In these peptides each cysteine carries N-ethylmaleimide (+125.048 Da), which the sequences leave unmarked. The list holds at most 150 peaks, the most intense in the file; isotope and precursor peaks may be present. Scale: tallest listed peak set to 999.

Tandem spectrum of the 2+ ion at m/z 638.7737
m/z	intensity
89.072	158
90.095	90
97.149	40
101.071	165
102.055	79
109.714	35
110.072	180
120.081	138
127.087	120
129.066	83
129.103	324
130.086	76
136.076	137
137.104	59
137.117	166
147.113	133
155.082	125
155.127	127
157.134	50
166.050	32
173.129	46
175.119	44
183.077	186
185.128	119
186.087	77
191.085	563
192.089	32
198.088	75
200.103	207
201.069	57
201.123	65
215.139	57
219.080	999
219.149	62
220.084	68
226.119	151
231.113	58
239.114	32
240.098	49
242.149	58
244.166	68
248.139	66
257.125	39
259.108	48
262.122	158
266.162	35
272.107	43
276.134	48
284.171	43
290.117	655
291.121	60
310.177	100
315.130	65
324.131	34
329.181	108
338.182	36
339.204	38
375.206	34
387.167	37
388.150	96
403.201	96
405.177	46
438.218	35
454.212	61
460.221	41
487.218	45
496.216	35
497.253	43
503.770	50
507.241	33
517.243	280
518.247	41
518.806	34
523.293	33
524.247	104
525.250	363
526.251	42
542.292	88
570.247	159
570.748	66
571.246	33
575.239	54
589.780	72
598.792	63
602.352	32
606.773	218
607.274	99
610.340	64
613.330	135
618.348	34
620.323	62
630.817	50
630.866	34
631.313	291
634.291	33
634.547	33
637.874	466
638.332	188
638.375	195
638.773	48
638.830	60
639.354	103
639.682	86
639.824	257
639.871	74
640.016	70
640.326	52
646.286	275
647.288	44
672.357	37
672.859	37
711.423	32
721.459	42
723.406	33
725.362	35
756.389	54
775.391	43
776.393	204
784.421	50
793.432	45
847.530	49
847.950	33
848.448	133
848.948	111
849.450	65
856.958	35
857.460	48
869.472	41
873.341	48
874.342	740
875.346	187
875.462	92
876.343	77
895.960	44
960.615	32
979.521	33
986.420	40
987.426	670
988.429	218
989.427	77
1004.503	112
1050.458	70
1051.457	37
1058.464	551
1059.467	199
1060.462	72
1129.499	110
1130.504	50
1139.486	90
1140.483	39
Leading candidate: M(ox)AALCEGMSGR(+10), 99%
Theoretical neutral mass: 1275.5285 Da
Precursor error: +3.4 ppm
Share of listed intensity explained: 45%
Backbone bonds with an ion: 10 of 10
Measured neutral mass: 1275.533 Da
Residues whose order the peaks leave open: none
Peak assignments: 102.055: immonium E, 155.082: b2-64, 185.128: y1, 191.085: a2, 192.089: a2 M+1, 201.069: b2-18, 219.080: b2, 220.084: b2 M+1, 226.119: b3-64, 242.149: y2, 262.122: a3, 272.107: b3-18, 290.117: b3, 291.121: b3 M+1, 315.130: y6-17^2, 329.181: y3, 339.204: b4-64, 375.206: a4, 403.201: b4, 460.221: y4, 517.243: y5, 518.247: y5 M+1, 606.773: prec-64^2, 607.274: prec-64^2 M+1, 638.773: prec^2, 646.286: y6, 647.288: y6 M+1, 874.342: y7, 875.346: y7 M+1, 876.343: y7 M+2, 987.426: y8, 988.429: y8 M+1, 989.427: y8 M+2, 1058.464: y9, 1059.467: y9 M+1, 1060.462: y9 M+2, 1129.499: y10, 1130.504: y10 M+1

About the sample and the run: The sample was prepared from Drosophila melanogaster. Sample conditions: strain: S2R+; material: cells; silac mix: Hakai knockdown (heavy) vs lacZ control knockdown (light), forward. Protease used: trypsin. Acquired on Q Exactive Plus with HCD.